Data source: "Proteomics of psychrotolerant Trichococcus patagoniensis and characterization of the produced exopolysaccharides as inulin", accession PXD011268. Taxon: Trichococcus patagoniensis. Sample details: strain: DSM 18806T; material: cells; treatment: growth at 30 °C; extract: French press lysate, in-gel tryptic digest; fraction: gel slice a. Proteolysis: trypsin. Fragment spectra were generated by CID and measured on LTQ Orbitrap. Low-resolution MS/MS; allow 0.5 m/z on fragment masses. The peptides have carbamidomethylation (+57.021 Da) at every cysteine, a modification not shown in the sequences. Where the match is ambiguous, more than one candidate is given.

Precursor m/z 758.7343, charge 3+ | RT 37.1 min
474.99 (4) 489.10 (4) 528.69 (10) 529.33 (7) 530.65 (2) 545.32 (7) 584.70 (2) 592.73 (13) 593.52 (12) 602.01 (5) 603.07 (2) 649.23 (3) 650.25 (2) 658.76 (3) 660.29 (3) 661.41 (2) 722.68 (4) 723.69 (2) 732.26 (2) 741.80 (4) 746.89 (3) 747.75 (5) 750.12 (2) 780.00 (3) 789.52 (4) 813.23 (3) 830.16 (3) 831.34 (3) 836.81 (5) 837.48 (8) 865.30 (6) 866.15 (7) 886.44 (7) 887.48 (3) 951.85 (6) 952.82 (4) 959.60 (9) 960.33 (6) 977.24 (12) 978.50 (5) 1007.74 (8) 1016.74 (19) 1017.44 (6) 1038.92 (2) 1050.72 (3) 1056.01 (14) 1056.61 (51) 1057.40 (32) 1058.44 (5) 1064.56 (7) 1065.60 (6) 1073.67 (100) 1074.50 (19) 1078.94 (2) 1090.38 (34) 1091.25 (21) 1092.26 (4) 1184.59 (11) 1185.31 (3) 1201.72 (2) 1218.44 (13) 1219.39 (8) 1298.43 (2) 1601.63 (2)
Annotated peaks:
| m/z | ion |
|---|---|
| 528.69 | y(10)++ |
| 545.32 | y(5) |
| 592.73 | y(11)++ |
| 660.29 | y(6) |
| 780.00 | y(14)++ |
| 789.52 | y(7) |
| 813.23 | b(7)-NH3 |
| 836.81 | y(15)++ |
| 865.30 | b(15)++ |
| 886.44 | y(16)++ |
| 951.85 | y(17)++ |
| 959.60 | y(9) |
| 960.33 | b(8)-NH3 |
| 977.24 | b(8) |
| 1016.74 | y(18)++ |
| 1050.72 | b(19)++ |
| 1056.61 | y(10) |
| 1073.67 | y(19)++ |
| 1090.38 | b(9) |
| 1091.25 | b(9) M+1 |
| 1184.59 | y(11) |
| 1218.44 | b(10) |
| 1219.39 | b(10) M+1 |
Possible sequences:
1) KNEMVNNFIKPGLEDLAVSR: 99%
Chemical formula: C99H164N28O31S; Theoretical neutral mass: 2273.1838 Da; Matched intensity: 62%; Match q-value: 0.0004; Species: Trichococcus patagoniensis; Observed mass: 2273.181 Da